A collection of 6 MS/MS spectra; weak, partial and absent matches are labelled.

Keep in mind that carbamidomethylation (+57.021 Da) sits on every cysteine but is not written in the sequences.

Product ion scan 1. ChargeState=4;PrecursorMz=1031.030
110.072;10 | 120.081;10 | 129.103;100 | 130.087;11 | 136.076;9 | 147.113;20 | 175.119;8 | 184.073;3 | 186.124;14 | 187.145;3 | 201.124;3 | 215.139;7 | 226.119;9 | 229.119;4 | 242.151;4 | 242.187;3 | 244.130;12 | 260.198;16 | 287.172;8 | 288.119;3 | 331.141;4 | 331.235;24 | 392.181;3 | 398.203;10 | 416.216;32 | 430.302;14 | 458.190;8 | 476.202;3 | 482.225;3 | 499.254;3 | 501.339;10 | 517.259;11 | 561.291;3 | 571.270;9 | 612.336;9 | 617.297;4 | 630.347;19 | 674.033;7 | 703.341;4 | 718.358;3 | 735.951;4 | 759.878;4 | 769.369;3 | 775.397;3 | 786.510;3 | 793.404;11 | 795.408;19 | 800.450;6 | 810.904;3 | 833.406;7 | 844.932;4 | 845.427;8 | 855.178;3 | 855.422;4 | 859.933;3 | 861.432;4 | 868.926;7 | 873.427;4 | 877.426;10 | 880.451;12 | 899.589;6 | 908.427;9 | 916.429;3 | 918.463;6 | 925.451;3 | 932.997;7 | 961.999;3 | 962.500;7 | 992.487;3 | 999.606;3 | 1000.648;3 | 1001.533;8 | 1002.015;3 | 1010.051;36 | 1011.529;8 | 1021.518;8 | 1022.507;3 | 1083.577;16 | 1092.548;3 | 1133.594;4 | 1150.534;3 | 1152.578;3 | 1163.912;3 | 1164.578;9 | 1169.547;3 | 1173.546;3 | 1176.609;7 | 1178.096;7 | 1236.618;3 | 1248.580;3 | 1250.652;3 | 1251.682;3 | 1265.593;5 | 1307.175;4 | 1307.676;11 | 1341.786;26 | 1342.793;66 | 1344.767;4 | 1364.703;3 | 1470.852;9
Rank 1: TGKETLYDLEDKIN[Deamidated]FSVFPGHQGGPHNHTITALAVALK picked at isotope +1
Reliability: possible
Could also be: TGKETLYDLEDKINFSVFPGHQGGPHNHTITALAVALK picked at isotope +2 (unlikely)
Organism: Neurospora crassa
Marked peaks (best match): 110.07 = Imm-H | 120.08 = Imm-F | 129.10 = y1-H2O | 130.09 = y1-NH3 | 136.08 = Imm-Y | 147.11 = y1 | 186.12 = int GK | 187.15 = int TL-CO | 201.12 = int DL-CO | 215.14 = int TL | 229.12 = int DL | 242.15 = int AVA | 242.19 = y2-H2O | 244.13 = int DK | 260.20 = y2 | 287.17 = b3 | 331.24 = y3 | 392.18 = int LYD | 398.20 = b4-H2O | 416.22 = b4 | 430.30 = y4 | 499.25 = b5-H2O | 501.34 = y5 | 517.26 = b5 | 612.34 = b6-H2O | 630.35 = b6 | 775.40 = b7-H2O | 786.51 = y8 | 793.40 = b7 | 800.45 = y16^2 | 899.59 = y9 | 908.43 = b8 | 933.00 = y18^2 | 1000.65 = y10 | 1001.53 = y20-NH3^2 | 1010.05 = y20^2 | 1021.52 = b9 | 1083.58 = y21^2 | 1176.61 = y23^2 | 1248.58 = b11-NH3 | 1265.59 = b11 | 1307.68 = y25^2

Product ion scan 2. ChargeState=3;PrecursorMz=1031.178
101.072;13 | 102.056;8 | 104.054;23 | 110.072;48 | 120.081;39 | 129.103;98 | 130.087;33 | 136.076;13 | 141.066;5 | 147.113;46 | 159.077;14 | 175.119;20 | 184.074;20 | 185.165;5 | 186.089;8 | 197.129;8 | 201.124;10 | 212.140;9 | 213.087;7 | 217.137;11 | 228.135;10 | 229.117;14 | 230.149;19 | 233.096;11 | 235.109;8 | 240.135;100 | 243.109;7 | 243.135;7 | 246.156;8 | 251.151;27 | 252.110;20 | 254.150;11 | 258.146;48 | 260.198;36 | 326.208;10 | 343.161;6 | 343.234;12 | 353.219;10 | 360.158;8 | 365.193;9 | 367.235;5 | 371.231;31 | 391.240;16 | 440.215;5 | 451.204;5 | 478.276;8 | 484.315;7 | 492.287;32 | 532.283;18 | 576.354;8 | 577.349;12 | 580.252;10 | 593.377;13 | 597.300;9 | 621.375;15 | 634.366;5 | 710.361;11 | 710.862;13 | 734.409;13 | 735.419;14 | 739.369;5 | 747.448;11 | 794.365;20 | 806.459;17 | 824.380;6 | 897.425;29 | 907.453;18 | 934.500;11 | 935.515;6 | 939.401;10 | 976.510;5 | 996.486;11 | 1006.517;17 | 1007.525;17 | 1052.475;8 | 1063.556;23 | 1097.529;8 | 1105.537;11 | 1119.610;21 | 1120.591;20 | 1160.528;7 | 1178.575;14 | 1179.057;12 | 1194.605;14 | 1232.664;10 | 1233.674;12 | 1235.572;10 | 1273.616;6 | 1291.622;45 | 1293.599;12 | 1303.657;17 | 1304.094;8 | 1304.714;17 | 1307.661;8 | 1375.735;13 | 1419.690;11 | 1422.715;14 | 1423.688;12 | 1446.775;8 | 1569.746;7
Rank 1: GTVLLHNAQEMLDFTKGEENQLETMIK picked at isotope +2
Reliability: confident
Organism: Neurospora crassa
Order not fixed by the main ion series: G1-T2, F14-T15, G17-E19, N20-Q21, L22-E23
Marked peaks: 101.07 = Imm-Q | 102.06 = Imm-E | 104.05 = Imm-M | 110.07 = Imm-H | 120.08 = Imm-F | 129.10 = y1-H2O | 130.09 = y1-NH3 | 141.07 = b2-H2O | 147.11 = y1 | 159.08 = b2 | 186.09 = int NA | 201.12 = int TV | 229.12 = int LD | 230.15 = a3 | 233.10 = int TM | 240.14 = b3-H2O | 243.11 = int NQ | 243.14 = int LE | 251.15 = int LH | 252.11 = int HN | 258.15 = b3 | 260.20 = y2 | 343.23 = a4 | 353.22 = b4-H2O | 360.16 = int MLD | 365.19 = int LHN | 371.23 = b4 | 391.24 = y3 | 451.20 = int HNAQ | 478.28 = int LLHN | 484.32 = b5 | 492.29 = y4 | 532.28 = b10^2 | 593.38 = a6 | 621.38 = b6 | 710.36 = y12^2 | 710.86 = y12^2 isotope | 734.41 = y6 | 735.42 = b7 | 806.46 = b8 | 934.50 = b9 | 976.51 = y8 | 1063.56 = b10 | 1178.58 = b21^2 | 1194.61 = b11 | 1273.62 = y11-H2O | 1291.62 = y11 | 1307.66 = b12 | 1422.72 = b13

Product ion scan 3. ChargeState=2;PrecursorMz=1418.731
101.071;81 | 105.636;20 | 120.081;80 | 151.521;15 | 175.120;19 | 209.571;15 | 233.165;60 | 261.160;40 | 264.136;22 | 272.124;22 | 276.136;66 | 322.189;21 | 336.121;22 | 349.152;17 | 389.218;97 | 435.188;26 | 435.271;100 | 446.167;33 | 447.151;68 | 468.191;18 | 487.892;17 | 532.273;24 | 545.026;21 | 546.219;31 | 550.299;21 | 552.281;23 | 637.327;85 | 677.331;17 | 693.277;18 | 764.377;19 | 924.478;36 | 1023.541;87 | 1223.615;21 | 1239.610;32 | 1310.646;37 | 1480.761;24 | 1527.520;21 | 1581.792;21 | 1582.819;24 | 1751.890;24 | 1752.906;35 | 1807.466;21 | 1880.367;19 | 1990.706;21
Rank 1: IFQYGDVFLGLTGLATDVSTVSDLFR picked at isotope +2
Reliability: confident
Organism: Neurospora crassa
Order not fixed by the main ion series: I1-F2, G5-L9, G10-L11, G13-L14, T16-D17, S19-V21
Marked peaks: 101.07 = Imm-Q | 120.08 = Imm-F | 175.12 = y1 | 233.17 = a2 | 261.16 = b2 | 272.12 = int GDV | 276.14 = int FQ | 322.19 = y2 | 336.12 = int YGD | 349.15 = int QYG | 389.22 = b3 | 435.19 = int YGDV | 435.27 = y3 | 550.30 = y4 | 552.28 = b4 | 637.33 = y5 | 924.48 = y8 | 1023.54 = y9 | 1223.62 = y23^2 | 1239.61 = y11 | 1310.65 = y12 | 1480.76 = y14 | 1581.79 = y15 | 1751.89 = y17 | 1752.91 = y17 isotope

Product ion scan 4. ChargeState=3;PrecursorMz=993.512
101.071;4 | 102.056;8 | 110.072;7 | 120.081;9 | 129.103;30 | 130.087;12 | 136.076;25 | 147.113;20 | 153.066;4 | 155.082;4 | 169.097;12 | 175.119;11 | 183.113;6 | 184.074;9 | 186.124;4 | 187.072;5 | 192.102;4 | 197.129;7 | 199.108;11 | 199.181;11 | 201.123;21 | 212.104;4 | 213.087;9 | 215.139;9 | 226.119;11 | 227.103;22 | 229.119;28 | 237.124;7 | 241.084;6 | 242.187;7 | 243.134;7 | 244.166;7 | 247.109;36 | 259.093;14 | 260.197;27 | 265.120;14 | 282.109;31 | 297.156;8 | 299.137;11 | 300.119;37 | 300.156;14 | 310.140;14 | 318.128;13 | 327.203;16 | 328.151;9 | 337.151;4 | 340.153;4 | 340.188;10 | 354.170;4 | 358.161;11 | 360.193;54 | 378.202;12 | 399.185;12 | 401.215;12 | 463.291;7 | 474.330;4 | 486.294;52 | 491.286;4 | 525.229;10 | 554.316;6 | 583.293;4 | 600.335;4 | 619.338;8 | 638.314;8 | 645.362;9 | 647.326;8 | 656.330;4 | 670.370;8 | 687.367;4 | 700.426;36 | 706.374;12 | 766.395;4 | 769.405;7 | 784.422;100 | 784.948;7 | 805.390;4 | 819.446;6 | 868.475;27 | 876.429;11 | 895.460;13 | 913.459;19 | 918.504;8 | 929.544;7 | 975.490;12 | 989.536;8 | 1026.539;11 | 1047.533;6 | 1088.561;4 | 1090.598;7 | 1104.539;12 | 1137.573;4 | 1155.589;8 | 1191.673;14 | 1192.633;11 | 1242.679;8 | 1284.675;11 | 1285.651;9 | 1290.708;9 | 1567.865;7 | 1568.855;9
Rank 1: YTLIGPLNHQSAAVEVEELEPSNPELK picked at isotope +1
Reliability: probable
Could also be: YTLIGPLN[Deamidated]HQSAAVEVEELEPSNPELK (unlikely)
Organism: Neurospora crassa
Order not fixed by the main ion series: Y1-T2, G5-P6, L7-E17, P24-E25
Marked peaks (best match): 101.07 = Imm-Q | 102.06 = Imm-E | 110.07 = Imm-H | 129.10 = y1-H2O | 130.09 = y1-NH3 | 136.08 = Imm-Y | 147.11 = y1 | 237.12 = a2 | 242.19 = y2-H2O | 247.11 = b2-H2O | 260.20 = y2 | 265.12 = b2 | 299.14 = int PSN | 300.16 = int AVE | 340.15 = int EVE-H2O | 340.19 = int LEP | 358.16 = int EVE | 360.19 = b3-H2O | 378.20 = b3 | 463.29 = a4 | 486.29 = y4 | 491.29 = b4 | 525.23 = int PSNPE | 600.34 = y5 | 638.31 = int PSNPEL | 645.36 = b6 | 687.37 = y6 | 784.42 = y7 | 895.46 = y8-H2O | 913.46 = y8 | 1026.54 = y9 | 1088.56 = b20-H2O^2 | 1137.57 = y10-H2O | 1155.59 = y10

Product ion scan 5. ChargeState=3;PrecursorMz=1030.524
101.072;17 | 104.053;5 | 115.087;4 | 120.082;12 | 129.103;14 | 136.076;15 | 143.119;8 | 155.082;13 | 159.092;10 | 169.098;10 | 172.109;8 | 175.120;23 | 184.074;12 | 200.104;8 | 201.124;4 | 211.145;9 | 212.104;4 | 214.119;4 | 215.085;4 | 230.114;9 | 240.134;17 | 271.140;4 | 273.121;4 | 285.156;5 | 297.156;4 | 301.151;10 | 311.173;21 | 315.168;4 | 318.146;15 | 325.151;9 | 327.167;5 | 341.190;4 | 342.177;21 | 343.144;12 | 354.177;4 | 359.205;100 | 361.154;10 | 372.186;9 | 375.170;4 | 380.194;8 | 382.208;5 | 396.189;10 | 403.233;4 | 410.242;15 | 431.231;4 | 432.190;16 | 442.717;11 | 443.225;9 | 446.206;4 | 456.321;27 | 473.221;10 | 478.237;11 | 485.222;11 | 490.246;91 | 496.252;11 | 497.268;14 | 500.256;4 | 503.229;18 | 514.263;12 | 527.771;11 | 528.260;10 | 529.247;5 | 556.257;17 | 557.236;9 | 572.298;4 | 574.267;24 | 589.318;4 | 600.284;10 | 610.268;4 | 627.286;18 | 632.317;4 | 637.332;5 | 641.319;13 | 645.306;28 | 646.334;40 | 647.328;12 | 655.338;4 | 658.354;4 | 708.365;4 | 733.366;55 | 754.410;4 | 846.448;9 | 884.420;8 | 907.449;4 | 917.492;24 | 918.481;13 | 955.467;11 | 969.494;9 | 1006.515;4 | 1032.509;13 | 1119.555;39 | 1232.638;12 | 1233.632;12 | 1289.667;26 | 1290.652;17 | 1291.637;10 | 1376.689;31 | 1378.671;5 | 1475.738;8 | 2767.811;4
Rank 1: MTQAAAAPAAAVSSAVSGAVSGISDAISGVMPSR picked at isotope +1
Reliability: confident
Organism: Neurospora crassa
Order not fixed by the main ion series: M1-Q3, P8-A10, V12-A19, P32-S33
Marked peaks: 101.07 = Imm-Q | 104.05 = Imm-M | 169.10 = int AP | 172.11 = int QA-CO | 175.12 = y1 | 200.10 = int QA | 201.12 = int IS | 212.10 = int TQ-H2O | 214.12 = int AAA | 215.09 = b2-H2O | 230.11 = int TQ | 240.13 = int AAP | 271.14 = int QAA | 285.16 = int AAAA | 301.15 = int TQA | 311.17 = int AAAP | 315.17 = int AVSG | 341.19 = y3-H2O | 342.18 = y3-NH3 | 343.14 = b3-H2O | 359.21 = y3 | 361.15 = b3 | 372.19 = int TQAA | 375.17 = int SGVM | 410.24 = int PAAAV | 432.19 = b4 | 473.22 = y4-NH3 | 485.22 = b5-H2O | 490.25 = y4 | 503.23 = b5 | 556.26 = b6-H2O | 557.24 = b6-NH3 | 574.27 = b6 | 589.32 = y5 | 627.29 = b7-H2O | 645.31 = b7 | 646.33 = y6 | 733.37 = y7 | 846.45 = y8 | 884.42 = b10 | 917.49 = y9 | 955.47 = b11 | 1032.51 = y10 | 1119.56 = y11 | 1232.64 = y12 | 1233.63 = y12 isotope | 1289.67 = y13 | 1376.69 = y14 | 1475.74 = y15

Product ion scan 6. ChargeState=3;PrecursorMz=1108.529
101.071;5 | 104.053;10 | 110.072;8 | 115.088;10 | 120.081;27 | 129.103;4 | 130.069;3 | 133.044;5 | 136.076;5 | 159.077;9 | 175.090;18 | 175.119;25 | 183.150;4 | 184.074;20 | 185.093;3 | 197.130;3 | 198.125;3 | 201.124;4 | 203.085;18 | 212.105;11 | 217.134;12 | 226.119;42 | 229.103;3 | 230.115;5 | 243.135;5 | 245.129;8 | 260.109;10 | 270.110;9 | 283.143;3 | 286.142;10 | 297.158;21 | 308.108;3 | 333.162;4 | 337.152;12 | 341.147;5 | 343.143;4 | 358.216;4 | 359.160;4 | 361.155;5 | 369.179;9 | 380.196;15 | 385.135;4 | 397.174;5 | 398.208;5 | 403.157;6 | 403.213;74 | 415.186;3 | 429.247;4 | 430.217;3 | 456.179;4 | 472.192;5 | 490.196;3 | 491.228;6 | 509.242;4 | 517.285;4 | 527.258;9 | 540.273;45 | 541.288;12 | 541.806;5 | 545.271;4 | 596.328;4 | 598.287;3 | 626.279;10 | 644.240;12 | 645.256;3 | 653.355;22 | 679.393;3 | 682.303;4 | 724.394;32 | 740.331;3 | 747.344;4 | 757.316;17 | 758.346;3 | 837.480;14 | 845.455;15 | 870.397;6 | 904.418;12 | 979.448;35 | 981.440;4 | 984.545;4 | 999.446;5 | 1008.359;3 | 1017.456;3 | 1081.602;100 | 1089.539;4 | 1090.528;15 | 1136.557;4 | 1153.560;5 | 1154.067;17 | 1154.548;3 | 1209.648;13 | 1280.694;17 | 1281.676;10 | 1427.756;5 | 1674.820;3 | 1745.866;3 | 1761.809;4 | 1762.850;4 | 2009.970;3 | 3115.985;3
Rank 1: MAGTEDGILEPQATFSSCFAQPFLALHPMR picked at isotope +1
Reliability: confident
Organism: Neurospora crassa
Order not fixed by the main ion series: M1-A2, D6-E10, P11-A13, T14-S16, S17-C18, P28-M29
Marked peaks: 101.07 = Imm-Q | 104.05 = Imm-M | 110.07 = Imm-H | 120.08 = Imm-F | 133.04 = Imm-C(cam) | 159.08 = int GT | 175.09 = a2 | 175.12 = y1 | 198.13 = int PQ-CO | 203.09 = b2 | 212.11 = int AGT-H2O | 217.13 = int PF-CO | 226.12 = int PQ | 230.12 = int AGT | 243.14 = int LE | 245.13 = int PF | 260.11 = b3 | 286.14 = int DGI | 297.16 = int PQA | 308.11 = int CF | 333.16 = a4 | 343.14 = b4-H2O | 361.16 = b4 | 403.21 = y3 | 429.25 = int PFLA | 472.19 = b5-H2O | 490.20 = b5 | 540.27 = y4 | 545.27 = int PQATF | 644.24 = b7-H2O | 653.36 = y5 | 679.39 = int PFLALH | 724.39 = y6 | 757.32 = b8-H2O | 837.48 = y7 | 870.40 = b9-H2O | 984.55 = y8 | 999.45 = b10-H2O | 1017.46 = b10 | 1081.60 = y9 | 1153.56 = y20^2 | 1154.07 = y20^2 isotope | 1209.65 = y10 | 1280.69 = y11 | 1427.76 = y12 | 1674.82 = y14 | 2009.97 = y17

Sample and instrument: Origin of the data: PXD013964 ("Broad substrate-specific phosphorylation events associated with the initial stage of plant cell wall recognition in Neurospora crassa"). The sample analysed here came from Neurospora crassa. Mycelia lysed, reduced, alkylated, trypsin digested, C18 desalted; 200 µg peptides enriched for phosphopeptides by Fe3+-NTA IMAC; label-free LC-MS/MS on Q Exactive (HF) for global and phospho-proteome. Conditions of this sample: strain: FGSC 2489; genotype: wild type; medium: Vogel's salts, pre-grown on 2% sucrose; treatment: D-xylose; dose: 2 mM; time: 2 minute. The enzyme used for digestion was trypsin.